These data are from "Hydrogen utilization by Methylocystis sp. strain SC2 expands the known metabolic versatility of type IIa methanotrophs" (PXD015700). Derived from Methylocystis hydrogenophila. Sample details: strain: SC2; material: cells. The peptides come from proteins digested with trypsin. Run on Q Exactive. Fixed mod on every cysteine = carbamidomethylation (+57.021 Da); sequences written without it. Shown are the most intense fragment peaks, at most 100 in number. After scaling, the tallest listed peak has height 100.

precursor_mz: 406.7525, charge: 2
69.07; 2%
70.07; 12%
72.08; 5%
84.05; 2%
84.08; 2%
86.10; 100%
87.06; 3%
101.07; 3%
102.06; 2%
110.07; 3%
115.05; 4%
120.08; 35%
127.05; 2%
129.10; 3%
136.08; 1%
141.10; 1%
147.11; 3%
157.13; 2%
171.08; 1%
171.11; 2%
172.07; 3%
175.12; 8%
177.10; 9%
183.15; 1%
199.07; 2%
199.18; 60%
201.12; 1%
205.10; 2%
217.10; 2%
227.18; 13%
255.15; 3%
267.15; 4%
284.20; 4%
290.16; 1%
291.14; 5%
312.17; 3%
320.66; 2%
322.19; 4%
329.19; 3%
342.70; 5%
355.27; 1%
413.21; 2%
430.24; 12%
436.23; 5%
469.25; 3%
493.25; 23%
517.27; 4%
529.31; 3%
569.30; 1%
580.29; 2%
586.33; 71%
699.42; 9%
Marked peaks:
ion	m/z
y1 +R	175.12
y3 +GP	329.19
y4 +T	430.24
y5 +V	529.31
y6 +G	586.33
y7 +I	699.42
b2 +II	227.18
b3 +G	284.20
y2-NH3	255.15
y3-NH3	312.17
y4-NH3	413.21
y6-NH3	569.30
a2	199.18
IG internal	171.11
VT internal	201.12
P immonium	70.07
V immonium	72.08
L/I immonium	86.10
ID: IIGVTGPR (confidence 99%)
Modified residues: none | Monoisotopic mass: 811.4916 Da | Matched intensity: 68% | Backbone bonds with an ion: 6 of 7 | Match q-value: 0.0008 | Neutral mass: 811.490 Da | Order not shown by the fragments: G6-P7